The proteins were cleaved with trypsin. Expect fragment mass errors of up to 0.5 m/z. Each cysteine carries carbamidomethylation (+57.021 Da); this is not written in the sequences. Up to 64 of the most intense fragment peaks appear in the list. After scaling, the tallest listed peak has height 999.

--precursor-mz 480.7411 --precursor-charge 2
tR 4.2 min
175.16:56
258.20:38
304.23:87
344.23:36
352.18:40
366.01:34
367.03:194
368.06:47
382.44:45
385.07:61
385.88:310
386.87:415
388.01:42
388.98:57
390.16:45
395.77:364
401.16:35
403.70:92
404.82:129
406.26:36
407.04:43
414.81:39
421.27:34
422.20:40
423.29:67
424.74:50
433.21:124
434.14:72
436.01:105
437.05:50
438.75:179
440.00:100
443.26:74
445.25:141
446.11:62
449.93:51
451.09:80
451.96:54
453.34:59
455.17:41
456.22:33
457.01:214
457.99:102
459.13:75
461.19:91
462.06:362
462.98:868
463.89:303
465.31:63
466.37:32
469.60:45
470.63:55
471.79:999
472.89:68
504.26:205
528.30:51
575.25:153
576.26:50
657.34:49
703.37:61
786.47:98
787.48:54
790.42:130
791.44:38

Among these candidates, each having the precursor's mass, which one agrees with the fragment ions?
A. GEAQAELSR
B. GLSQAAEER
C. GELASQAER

B, which is GLSQAAEER. In terms of matched b and y ions, the counts are 11 for A, 16 for B and 7 for C.

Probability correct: 0.99
Annotation:
- y1, 175.16
- b3, 258.20
- y2, 304.23
- y7-H2O++, 386.87
- y7++, 395.77
- y3, 433.21
- parent-H2O++, 471.79
- y4, 504.26
- b6, 528.30
- y5, 575.25
- y5 isotope, 576.26
- b7, 657.34
- y6, 703.37
- b8, 786.47
- b8 isotope, 787.48
- y7, 790.42
- y7 isotope, 791.44